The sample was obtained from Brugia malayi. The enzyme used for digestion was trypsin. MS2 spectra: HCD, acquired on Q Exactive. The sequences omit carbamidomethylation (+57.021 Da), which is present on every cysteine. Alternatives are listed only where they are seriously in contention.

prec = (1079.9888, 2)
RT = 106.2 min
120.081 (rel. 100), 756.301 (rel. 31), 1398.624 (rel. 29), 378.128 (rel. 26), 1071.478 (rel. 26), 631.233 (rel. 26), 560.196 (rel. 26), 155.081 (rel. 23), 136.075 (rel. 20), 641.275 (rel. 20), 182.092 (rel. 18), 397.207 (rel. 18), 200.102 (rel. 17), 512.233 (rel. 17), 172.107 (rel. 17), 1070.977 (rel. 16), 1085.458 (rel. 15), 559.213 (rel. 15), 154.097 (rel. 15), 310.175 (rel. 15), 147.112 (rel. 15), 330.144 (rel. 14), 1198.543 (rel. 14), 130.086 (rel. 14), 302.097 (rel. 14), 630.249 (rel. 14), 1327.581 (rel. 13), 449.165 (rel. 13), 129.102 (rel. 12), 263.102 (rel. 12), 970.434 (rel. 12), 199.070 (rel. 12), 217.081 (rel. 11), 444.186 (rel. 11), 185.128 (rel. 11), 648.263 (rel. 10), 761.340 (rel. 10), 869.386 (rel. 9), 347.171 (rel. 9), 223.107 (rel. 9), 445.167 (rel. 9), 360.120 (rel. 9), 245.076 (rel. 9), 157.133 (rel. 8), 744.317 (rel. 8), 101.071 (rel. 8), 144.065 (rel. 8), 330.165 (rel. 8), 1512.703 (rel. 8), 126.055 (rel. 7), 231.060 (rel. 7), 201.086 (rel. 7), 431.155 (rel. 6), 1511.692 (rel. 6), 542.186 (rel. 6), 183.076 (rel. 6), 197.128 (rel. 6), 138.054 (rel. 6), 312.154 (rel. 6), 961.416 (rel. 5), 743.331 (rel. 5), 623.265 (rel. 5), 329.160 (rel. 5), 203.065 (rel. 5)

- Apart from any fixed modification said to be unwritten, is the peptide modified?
  Yes, the peptide is modified: deamidation on N14.

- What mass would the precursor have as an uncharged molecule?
  2157.963 Da. Working: subtract the proton mass 1.00728 from the m/z, then multiply by 2.

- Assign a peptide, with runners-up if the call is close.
  * QAFDDAIAELDTLN[+0.9840]EDSYK: 99%

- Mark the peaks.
  101.07 (a1); 120.08 (immonium F); 129.10 (y1-H2O); 130.09 (y1-NH3); 136.08 (immonium Y); 147.11 (y1); 157.13 (AI-CO internal); 172.11 (a2); 182.09 (b2-H2O); 183.08 (b2-NH3); 185.13 (AI internal); 199.07 (DT-H2O internal); 200.10 (b2); 201.09 (AE internal); 203.07 (DS internal); 217.08 (DT internal); 231.06 (DD internal); 245.08 (N[+0.9840]E internal); 263.10 (FD internal); 302.10 (DDA internal); 310.18 (y2); 312.15 (LDT-H2O internal); 329.16 (b3-H2O); 330.14 (b3-NH3); 330.17 (LDT internal); 347.17 (b3); 378.13 (FDD internal); 397.21 (y3); 444.19 (b4-H2O); 445.17 (b4-NH3); 449.17 (AFDD internal); 512.23 (y4); 559.21 (b5-H2O); 560.20 (b5-NH3); 623.27 (y5-H2O); 630.25 (b6-H2O); 631.23 (b6-NH3); 641.28 (y5); 648.26 (b6); 743.33 (b7-H2O); 744.32 (b7-NH3); 756.30 (y6); 761.34 (b7); 869.39 (y7); 961.42 (b9); 970.43 (y8); 1070.98 (precursor-H2O++); 1071.48 (precursor-NH3++); 1085.46 (y9); 1198.54 (y10); 1327.58 (y11); 1398.62 (y12)